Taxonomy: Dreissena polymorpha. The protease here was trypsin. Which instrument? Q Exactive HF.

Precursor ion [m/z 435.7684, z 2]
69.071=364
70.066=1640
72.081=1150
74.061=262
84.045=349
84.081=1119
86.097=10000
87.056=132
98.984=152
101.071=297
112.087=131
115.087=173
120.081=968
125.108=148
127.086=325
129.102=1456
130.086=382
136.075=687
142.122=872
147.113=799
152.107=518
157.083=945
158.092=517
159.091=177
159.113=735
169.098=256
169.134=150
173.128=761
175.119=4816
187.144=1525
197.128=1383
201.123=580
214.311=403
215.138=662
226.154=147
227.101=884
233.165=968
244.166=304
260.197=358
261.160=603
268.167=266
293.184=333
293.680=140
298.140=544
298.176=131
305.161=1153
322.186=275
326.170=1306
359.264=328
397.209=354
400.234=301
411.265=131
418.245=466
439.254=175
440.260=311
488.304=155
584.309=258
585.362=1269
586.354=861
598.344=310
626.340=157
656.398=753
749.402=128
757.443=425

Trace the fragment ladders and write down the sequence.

The precursor ion at m/z 435.7684 carries charge 2+, so its neutral mass is 869.522 Da.

y series, read from the C-terminus, beginning at water plus a proton (19.018):
y1 147.113: +128.095 = K
y2 260.197: +113.084 = L/I
y3 359.264: +99.067 = V
y4 488.304: +129.040 = E
y5 585.362: +97.058 = P
y6 656.398: +71.036 = A
y7 757.443: +101.045 = T
Spacing between the final y ion and MH+: 113.09 = L/I

Matched peptide: LTAPEVLK. Calculated mass: 869.522 Da. The ladders do not distinguish L from I.

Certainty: 0.99
What each peak is: 86.097 imm L/I, 70.066 imm P, 187.144 a2, 129.102 y1-18, 197.128 b2-18, 326.170 int(PEV), 585.362 y5, 72.081 imm V, 84.081 imm K-17, 227.101 int(PE), 147.113 y1, 656.398 y6, 215.138 b2, 298.140 int(APE), 757.443 y7, 130.086 y1-17, 260.197 y2, 397.209 int(APEV), 84.045 imm E-18, 293.184 y5^2, 359.264 y3, 268.167 b3-18, 74.061 imm T, 169.098 int(AP), 439.254 int(PEVL), 488.304 y4